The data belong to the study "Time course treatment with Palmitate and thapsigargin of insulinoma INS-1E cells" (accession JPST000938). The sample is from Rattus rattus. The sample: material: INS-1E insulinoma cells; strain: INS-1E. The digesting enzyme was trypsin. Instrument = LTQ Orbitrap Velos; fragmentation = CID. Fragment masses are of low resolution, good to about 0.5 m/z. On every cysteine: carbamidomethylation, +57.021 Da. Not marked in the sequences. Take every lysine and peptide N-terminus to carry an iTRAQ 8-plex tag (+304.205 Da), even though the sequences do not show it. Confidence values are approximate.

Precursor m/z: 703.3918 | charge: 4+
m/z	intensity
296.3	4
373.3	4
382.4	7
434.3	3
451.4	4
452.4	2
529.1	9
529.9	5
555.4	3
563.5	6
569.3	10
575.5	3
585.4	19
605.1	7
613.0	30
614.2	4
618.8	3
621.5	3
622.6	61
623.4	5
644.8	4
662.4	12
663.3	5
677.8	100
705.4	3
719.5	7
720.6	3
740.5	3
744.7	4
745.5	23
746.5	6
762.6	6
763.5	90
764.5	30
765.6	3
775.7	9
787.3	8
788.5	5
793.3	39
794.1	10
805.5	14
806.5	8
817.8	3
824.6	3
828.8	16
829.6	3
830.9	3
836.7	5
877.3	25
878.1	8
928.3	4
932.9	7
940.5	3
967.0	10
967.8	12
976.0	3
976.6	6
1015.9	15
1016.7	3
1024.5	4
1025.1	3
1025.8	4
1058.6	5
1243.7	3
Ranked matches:
1. EEVTPPTPAPEDPAQLKNLR (99%)
PTMs: only the fixed ones | Error: -1.9 ppm | Explained intensity: 52% | Cleavages seen: 8 of 19 | From protein: Protein LYRIC (Mtdh, Q9Z1W6) | Protein positions: 90-109 | Precursor neutral mass: 2809.538 Da
Identified fragments:
296.3	4	unknown
373.3	4	unknown
382.4	7	unknown
434.3	3	b1
451.4	4	unknown
452.4	2	unknown
529.1	9	y11 3+
529.9	5	unknown
555.4	3	unknown
563.5	6	b2
569.3	10	unknown
575.5	3	unknown
585.4	19	y13 3+
605.1	7	unknown
613.0	30	unknown
614.2	4	unknown
618.8	3	unknown
621.5	3	unknown
622.6	61	y8 2+
623.4	5	unknown
644.8	4	unknown
662.4	12	b3 or b10 2+
663.3	5	unknown
677.8	100	unknown
705.4	3	unknown
719.5	7	unknown
720.6	3	unknown
740.5	3	unknown
744.7	4	unknown
745.5	23	b4-H2O
746.5	6	b4-H2O isotope
762.6	6	unknown
763.5	90	b4
764.5	30	b4 isotope
765.6	3	unknown
775.7	9	b12-H2O 2+
787.3	8	unknown
788.5	5	unknown
793.3	39	y11 2+ or y19 3+
794.1	10	unknown
805.5	14	unknown
806.5	8	unknown
817.8	3	unknown
824.6	3	unknown
828.8	16	y12 2+
829.6	3	unknown
830.9	3	unknown
836.7	5	unknown
877.3	25	y13 2+
878.1	8	unknown
928.3	4	unknown
932.9	7	unknown
940.5	3	unknown
967.0	10	y15-H2O 2+
967.8	12	unknown
976.0	3	y15 2+
976.6	6	unknown
1015.9	15	y16-H2O 2+ or y16-NH3 2+
1016.7	3	unknown
1024.5	4	y16 2+
1025.1	3	unknown
1025.8	4	unknown
1058.6	5	unknown
1243.7	3	y8